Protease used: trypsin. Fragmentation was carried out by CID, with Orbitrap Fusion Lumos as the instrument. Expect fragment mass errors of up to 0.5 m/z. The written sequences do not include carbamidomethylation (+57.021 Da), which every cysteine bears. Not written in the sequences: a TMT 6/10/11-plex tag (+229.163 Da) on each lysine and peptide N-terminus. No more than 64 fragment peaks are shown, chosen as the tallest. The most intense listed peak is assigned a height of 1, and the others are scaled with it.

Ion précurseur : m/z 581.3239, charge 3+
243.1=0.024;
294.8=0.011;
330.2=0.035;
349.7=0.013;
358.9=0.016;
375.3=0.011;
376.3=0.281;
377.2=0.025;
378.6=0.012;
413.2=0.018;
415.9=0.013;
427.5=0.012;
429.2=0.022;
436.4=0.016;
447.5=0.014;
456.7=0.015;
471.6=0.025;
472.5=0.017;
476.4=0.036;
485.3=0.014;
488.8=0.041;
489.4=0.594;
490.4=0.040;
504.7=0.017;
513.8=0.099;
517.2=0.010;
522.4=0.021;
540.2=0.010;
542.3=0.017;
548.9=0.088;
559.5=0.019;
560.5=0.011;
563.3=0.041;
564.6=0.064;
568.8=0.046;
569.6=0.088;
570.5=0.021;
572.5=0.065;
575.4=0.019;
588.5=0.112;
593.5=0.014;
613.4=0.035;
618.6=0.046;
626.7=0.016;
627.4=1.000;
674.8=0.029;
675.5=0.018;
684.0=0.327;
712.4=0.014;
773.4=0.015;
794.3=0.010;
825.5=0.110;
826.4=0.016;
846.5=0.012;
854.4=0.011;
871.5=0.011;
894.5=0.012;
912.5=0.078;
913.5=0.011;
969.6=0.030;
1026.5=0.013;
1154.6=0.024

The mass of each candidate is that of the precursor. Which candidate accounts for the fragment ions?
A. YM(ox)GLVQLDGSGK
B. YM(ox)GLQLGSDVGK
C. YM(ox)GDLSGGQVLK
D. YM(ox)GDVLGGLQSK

C, namely YM(ox)GDLSGGQVLK.

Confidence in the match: 0.99
Peak labels:
y(1): 376.3
y(1) 13C: 377.2
b(7)-H2O++: 476.4
y(2): 489.4
y(2) 13C: 490.4
b(8)++: 513.8
b(2)-H2O: 522.4
y(9)-H2O++: 564.6
b(9)-H2O++: 568.8
y(3): 588.5
b(10)-H2O++: 618.6
b(10)++: 627.4
b(11)++: 684.0
b(5): 825.5
b(5) 13C: 826.4
b(6): 912.5
b(6) 13C: 913.5
b(7): 969.6
b(9): 1154.6